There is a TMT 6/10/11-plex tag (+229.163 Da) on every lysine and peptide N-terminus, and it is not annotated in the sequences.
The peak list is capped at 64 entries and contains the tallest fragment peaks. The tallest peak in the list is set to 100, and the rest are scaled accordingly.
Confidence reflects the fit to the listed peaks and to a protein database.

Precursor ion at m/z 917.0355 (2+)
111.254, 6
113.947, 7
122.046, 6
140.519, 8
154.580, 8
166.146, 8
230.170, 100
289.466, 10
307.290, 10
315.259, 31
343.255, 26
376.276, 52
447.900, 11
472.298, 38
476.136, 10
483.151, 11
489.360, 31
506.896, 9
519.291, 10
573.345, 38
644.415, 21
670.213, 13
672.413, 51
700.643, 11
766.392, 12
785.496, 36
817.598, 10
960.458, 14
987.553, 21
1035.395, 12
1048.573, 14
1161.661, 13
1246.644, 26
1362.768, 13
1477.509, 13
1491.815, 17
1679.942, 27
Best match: IETVISDEEVIK
Chance of being right: 0.99
Close rivals: n/a
Molecular formula: C76[13C]8H143N15[15N]2O27
Mass error: +0.9 ppm
Explained intensity: 62%
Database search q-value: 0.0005
Measured neutral mass: 1832.056 Da
Order not fixed by the main ion series: S6-D7, E8-V10
Ion assignments: 230.170 is cleaved tag, 315.259 is a1, 343.255 is b1, 376.276 is y1, 472.298 is b2, 489.360 is y2, 573.345 is b3, 644.415 is a4, 672.413 is b4, 785.496 is b5, 987.553 is b7, 1048.573 is y7, 1161.661 is y8

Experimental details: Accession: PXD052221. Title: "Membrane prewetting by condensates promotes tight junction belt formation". Organism: Canis lupus familiaris. Sample details: strain: MDCK-II. Enzyme used for proteolysis: trypsin. The instrument used was Orbitrap Fusion Lumos.